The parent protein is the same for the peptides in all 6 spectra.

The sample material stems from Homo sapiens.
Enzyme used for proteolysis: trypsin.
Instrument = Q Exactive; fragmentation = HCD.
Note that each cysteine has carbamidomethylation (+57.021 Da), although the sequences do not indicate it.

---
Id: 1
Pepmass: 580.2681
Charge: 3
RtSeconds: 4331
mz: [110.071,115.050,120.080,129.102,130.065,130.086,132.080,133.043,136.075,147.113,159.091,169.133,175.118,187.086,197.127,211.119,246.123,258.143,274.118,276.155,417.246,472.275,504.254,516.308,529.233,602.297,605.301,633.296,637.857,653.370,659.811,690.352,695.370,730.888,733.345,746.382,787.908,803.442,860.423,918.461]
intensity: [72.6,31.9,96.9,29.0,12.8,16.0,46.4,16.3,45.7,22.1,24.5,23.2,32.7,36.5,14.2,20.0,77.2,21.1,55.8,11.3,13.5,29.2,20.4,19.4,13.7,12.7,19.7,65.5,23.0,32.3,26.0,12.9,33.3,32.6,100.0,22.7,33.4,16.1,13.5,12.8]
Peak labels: imm. H 110.071 | imm. F 120.080 | imm. C(cam) 133.043 | imm. Y 136.075 | imm. W 159.091 | y1 175.118 | a2 246.123 | b2 274.118 | y3 417.246 | y4 516.308 | y9++ 602.297 | y5 653.370 | y10++ 659.811 | y11++ 733.345
Likeliest peptide: SWFDYNCIHVIER (secure)

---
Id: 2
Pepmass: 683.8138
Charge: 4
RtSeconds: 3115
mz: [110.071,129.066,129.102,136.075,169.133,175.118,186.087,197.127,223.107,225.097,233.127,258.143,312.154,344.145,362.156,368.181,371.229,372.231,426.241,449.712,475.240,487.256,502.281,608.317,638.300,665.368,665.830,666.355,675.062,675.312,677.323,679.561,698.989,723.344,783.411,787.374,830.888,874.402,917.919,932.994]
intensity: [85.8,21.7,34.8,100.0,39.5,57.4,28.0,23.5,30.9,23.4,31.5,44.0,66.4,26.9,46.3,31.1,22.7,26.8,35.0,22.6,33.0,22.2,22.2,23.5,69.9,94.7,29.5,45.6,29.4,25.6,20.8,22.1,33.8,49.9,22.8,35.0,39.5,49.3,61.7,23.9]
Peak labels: imm. H 110.071 | imm. Y 136.075 | PV-CO internal 169.133 | y1 175.118 | PV internal 197.127 | b2 225.097 | b3-H2O 344.145 | b3 362.156 | b6++ 368.181 | b7++ 449.712 | b4 475.240 | y4 502.281 | y9++ 608.317 | b5 638.300 | y10++ 665.830 | precursor-NH3++++ 679.561 | y17+++ 698.989 | y11++ 723.344 | y12++ 787.374 | y13++ 830.888 | y14++ 874.402 | y15++ 917.919
Likeliest peptide: SHHIYPYSSSQDDEEWLRPVMR (secure)

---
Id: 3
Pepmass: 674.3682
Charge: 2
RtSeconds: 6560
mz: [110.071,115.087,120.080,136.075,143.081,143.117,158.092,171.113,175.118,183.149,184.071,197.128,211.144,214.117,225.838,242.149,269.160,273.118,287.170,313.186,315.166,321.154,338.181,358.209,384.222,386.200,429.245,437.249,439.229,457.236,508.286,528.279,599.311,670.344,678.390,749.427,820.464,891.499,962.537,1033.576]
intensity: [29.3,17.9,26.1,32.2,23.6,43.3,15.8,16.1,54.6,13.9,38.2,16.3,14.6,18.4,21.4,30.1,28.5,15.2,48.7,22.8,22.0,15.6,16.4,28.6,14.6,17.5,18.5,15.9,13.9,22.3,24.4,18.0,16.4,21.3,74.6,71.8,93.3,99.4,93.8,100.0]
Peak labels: AA-CO internal 115.087 | imm. Y 136.075 | AA internal 143.081 | GI-CO internal 143.117 | y1-NH3 158.092 | GI internal 171.113 | y1 175.118 | b3-H2O 184.071 | AAA internal 214.117 | GIA internal 242.149 | a4 287.170 | GIAA internal 313.186 | b4 315.166 | y2-NH3 321.154 | y2 338.181 | a5 358.209 | b5 386.200 | a6 429.245 | y3 437.249 | b6-H2O 439.229 | b6 457.236 | y4 508.286 | b7 528.279 | b8 599.311 | b9 670.344 | y6 678.390 | y7 749.427 | y8 820.464 | y9 891.499 | y10 962.537 | y11 1033.576
Likeliest peptide: GSGIAAAAAGLAVYR (secure)

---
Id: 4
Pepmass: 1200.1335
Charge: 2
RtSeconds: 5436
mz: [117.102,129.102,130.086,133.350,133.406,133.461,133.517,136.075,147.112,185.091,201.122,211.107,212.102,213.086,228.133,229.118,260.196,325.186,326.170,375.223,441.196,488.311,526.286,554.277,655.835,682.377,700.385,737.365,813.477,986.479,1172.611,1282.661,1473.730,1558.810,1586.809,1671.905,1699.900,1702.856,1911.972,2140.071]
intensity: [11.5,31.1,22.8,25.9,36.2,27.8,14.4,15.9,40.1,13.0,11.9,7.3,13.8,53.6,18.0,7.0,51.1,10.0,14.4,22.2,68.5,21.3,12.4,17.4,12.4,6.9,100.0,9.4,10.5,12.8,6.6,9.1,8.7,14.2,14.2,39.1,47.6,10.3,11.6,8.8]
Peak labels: y1-H2O 129.102 | y1-NH3 130.086 | imm. Y 136.075 | y1 147.112 | PD-CO internal 185.091 | DI-CO internal 201.122 | b2-NH3 211.107 | PN internal 212.102 | PD internal 213.086 | b2 228.133 | DI internal 229.118 | y2 260.196 | PNI internal 325.186 | IPD internal 326.170 | y3 375.223 | PDID internal 441.196 | y4 488.311 | PDIDL internal 554.277 | b11++ 655.835 | y6-H2O 682.377 | y6 700.385 | b12++ 737.365 | y7 813.477 | b8 986.479 | b12 1473.730 | a13 1558.810 | b13 1586.809 | a14 1671.905 | b14 1699.900 | b16 1911.972 | b18 2140.071
Likeliest peptide: VQNNCLTRPNIYLIPDIDLK (secure)

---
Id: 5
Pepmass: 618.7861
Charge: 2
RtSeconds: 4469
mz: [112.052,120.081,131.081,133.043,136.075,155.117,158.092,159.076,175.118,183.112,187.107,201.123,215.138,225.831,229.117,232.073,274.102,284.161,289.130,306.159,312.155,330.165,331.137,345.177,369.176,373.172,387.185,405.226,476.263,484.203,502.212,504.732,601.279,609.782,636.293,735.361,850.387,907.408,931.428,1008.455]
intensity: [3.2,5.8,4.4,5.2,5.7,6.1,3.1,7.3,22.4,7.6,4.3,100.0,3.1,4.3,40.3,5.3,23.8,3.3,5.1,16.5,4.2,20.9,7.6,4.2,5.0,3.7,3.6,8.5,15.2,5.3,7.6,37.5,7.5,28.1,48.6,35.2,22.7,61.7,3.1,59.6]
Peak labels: TG-CO internal 131.081 | imm. C(cam) 133.043 | y1-NH3 158.092 | TG internal 159.076 | y1 175.118 | a2 201.123 | LT internal 215.138 | b2 229.117 | CA internal 232.073 | TGD internal 274.102 | y2-NH3 289.130 | y2 306.159 | b3-H2O 312.155 | b3 330.165 | b4-H2O 369.176 | TGDV internal 373.172 | b4 387.185 | y3 405.226 | y4 476.263 | b5-H2O 484.203 | b5 502.212 | y9++ 504.732 | b6 601.279 | precursor-H2O++ 609.782 | y5 636.293 | y6 735.361 | y7 850.387 | y8 907.408 | y9 1008.455
Likeliest peptide: N[Deamidated]LTGDVCAVMR (secure)

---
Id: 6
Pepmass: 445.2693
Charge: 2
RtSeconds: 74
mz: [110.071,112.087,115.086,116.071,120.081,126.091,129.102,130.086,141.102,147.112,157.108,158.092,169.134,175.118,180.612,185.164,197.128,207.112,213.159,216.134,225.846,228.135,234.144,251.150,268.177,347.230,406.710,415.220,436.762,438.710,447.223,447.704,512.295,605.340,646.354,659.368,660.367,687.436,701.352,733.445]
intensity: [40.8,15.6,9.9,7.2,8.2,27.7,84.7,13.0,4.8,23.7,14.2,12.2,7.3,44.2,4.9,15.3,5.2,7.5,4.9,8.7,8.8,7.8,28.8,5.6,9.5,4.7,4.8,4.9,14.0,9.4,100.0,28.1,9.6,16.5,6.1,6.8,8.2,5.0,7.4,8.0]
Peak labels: imm. R-NH3 112.087 | imm. F 120.081 | y1-H2O 157.108 | y1-NH3 158.092 | y1 175.118 | b2-NH3 268.177 | precursor-NH3++ 436.762 | y5 605.340 | y6 733.445
Likeliest peptide: RKPVSFR (probable)

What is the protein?
SWI/SNF complex subunit SMARCC1 (SMARCC1, Q92922).

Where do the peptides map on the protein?
GSGIAAAAAGLAVYR (18-32), VQNNCLTRPNIYLIPDIDLK (160-179), SHHIYPYSSSQDDEEWLRPVMR (203-224), RKPVSFR (291-297), SWFDYNCIHVIER (456-468), NLTGDVCAVMR (514-524).

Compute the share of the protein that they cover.
88 of its 1105 residues (8%).